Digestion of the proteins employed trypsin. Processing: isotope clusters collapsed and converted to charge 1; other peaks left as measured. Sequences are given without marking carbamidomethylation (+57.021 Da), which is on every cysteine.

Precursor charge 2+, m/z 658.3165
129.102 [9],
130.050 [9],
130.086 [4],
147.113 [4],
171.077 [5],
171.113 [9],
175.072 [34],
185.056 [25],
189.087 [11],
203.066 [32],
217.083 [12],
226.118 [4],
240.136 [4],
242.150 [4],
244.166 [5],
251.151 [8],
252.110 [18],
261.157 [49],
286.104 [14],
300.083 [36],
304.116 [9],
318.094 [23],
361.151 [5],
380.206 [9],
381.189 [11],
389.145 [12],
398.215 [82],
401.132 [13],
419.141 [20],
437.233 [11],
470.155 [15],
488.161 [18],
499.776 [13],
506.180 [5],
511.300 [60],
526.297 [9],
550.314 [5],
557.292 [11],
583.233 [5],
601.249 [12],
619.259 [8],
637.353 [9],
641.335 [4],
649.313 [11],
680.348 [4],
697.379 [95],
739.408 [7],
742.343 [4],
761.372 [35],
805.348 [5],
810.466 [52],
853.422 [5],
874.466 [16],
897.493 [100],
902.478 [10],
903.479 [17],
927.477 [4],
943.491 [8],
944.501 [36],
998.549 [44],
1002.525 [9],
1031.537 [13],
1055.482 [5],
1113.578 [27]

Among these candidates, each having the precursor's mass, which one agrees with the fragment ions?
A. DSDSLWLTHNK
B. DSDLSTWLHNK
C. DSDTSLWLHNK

Answer: C, DSDTSLWLHNK. The counts of b and y ions that match are 10 for A, 14 for B and 18 for C.

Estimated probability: 0.99
Labelled peaks:
897.493	y7
697.379	y5
398.215	y3
511.300	y4
810.466	y6
261.157	y2
998.549	y8
300.083	b3-H2O
175.072	a2
203.066	b2
1113.578	y9
185.056	b2-H2O
318.094	b3
419.141	b4
252.110	int(HN)
488.161	b5-H2O
286.104	int(SDT-H2O)
401.132	b4-H2O
499.776	y8++
601.249	b6-H2O
217.083	int(DT)
557.292	y9++
437.233	int(WLH)
189.087	int(TS)
649.313	prec-H2O++
381.189	y3-NH3
380.206	y3-H2O
304.116	int(SDT)
129.102	y1-H2O
251.151	int(LH)
619.259	b6
805.348	b7
171.077	int(TS-H2O)
550.314	int(LWLH)
506.180	b5
1055.482	b9
147.113	y1
680.348	y5-NH3
130.086	y1-NH3